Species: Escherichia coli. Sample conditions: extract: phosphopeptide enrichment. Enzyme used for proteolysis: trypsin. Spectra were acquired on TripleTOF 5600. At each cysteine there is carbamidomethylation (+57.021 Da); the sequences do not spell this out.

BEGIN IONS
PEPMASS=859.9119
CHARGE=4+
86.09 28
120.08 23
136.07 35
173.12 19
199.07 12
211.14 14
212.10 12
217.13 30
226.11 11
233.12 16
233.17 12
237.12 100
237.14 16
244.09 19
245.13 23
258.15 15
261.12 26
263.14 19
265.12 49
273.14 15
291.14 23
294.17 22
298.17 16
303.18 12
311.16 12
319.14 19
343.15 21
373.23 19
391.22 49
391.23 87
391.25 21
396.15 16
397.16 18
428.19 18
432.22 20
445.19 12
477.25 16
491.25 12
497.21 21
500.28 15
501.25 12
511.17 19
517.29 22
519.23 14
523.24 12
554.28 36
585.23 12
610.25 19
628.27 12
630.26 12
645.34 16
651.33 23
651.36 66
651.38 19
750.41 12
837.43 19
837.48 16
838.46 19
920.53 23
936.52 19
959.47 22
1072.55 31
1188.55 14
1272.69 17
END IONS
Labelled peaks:
237.12: a2
391.23: y3
651.36: y5
265.12: b2
86.09: immonium L/I
497.21: b4-H2O
837.43: y7
936.52: y8
428.19: b3
396.15: int(EEH)
750.41: y6
Best hit: TYYSIGGGFIVDEEHFGQDAANEVSVPYPFK (60%)
Neutral mass: 3435.618 Da